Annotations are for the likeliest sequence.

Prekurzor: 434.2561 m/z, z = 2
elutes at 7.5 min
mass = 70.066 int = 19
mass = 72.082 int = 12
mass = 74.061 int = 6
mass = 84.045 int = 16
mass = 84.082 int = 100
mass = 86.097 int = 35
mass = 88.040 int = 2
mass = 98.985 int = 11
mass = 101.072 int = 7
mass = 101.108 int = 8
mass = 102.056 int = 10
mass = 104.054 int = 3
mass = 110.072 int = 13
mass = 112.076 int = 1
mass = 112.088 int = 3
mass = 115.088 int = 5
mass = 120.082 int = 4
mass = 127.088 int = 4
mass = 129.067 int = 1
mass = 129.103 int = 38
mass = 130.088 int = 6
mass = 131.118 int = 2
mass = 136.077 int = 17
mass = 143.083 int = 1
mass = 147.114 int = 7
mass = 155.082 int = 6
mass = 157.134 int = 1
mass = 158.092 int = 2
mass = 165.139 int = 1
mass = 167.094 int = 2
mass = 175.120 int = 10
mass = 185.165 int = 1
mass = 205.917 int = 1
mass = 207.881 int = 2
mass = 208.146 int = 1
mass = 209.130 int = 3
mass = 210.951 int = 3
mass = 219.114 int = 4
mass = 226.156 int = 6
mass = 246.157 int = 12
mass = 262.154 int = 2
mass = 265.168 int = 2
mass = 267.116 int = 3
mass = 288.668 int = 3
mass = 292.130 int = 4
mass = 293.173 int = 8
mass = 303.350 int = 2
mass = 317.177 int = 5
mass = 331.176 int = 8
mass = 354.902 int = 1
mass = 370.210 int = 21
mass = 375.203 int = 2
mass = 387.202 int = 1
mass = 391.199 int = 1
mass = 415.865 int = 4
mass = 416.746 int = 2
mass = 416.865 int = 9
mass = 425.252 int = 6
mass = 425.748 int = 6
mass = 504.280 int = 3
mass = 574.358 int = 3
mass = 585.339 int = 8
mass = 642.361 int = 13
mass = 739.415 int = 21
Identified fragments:
y1 175.120
y2 246.157
y3 375.203
y5 585.339
y5^2 293.173
y6 642.361
y7 739.415
y7^2 370.210
b2 226.156
y1-17 158.092
b2-18 208.146
b2-17 209.130
b3-18 265.168
a1 101.108
precursor-18^2 425.252
precursor-17^2 425.748
imm(P) 70.066
imm(E-18) 84.045
imm(K-17) 84.082
imm(L/I) 86.097
imm(E) 102.056
imm(R-17) 112.088
Possible peptides:
* KPGPLEAR (99%)
Molecular formula: C38H66N12O11 | Error: +0.3 ppm | Matched intensity: 59% | Bond coverage: 6 of 7 | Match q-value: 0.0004 | Organism: Homo sapiens

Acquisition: Organism(s): Homo sapiens. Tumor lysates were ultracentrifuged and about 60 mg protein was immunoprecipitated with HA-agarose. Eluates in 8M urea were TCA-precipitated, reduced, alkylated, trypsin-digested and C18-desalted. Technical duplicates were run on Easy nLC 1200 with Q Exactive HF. The sample: material: cell-derived xenograft tumor; extract: HA-agarose immunoprecipitate, tryptic digest. Proteolysis: trypsin. Instrument: Q Exactive HF (fragmentation by HCD).